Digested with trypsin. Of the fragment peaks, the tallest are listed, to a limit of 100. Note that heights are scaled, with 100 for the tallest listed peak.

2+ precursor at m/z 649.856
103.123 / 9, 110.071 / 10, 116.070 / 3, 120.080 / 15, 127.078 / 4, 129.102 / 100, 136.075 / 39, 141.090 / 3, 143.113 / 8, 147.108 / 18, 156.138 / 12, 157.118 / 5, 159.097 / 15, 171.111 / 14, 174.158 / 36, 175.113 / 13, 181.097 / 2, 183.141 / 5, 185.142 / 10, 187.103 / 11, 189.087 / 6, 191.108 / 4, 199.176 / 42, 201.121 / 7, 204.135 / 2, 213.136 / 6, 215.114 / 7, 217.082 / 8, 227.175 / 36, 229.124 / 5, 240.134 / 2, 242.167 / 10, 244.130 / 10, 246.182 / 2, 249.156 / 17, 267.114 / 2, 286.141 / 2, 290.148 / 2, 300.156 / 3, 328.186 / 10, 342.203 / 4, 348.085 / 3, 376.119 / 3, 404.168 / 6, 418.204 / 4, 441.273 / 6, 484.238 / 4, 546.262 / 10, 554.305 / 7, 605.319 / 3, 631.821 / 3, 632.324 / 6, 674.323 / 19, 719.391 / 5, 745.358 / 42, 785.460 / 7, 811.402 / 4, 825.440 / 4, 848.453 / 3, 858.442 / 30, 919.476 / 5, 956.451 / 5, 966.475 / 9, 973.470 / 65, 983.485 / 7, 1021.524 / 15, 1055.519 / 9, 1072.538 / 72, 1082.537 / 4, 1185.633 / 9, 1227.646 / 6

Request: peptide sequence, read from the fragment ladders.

The 2+ precursor ion, m/z 649.856, has neutral mass 1297.697 Da.

y ladder (C-terminus first), start = water + proton (19.018):
y2 290.148: +271.130 = a gap, perhaps D + R
y3 418.204: +128.056 = Q
y4 546.262: +128.058 = Q
y5 674.323: +128.061 = Q
y6 745.358: +71.035 = A
y7 858.442: +113.084 = L/I
y8 973.470: +115.028 = D
y9 1072.538: +99.068 = V
Final y -> MH+: 226.17 = tentatively L/I + L/I

Reading from the N-terminal end, the b series starts at a proton (1.007):
b2 227.175: +226.168 = tentatively L/I + L/I
b4 441.273: +214.098 = a gap, perhaps D + V

So far the sequence reads [gap 226.168]VDLAQQQ[gap 271.130], with masses in place of the unread parts. L is written for L/I.

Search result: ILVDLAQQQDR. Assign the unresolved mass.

IL weighs 226.168, for the gap of 226.168.
DR weighs 271.128, for the gap of 271.130.
Total: 1297.699 Da calculated, 1297.697 Da from the precursor.

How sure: very high, 99%
Peak annotations: y2 290.148; y3 418.204; y4 546.262; y5 674.323; y6 745.358; y7 858.442; y8 973.470; y9 1072.538; b2 227.175; b4 441.273; y8-NH3 956.451; y9-NH3 1055.519; int. DLA 300.156; int. LVD 328.186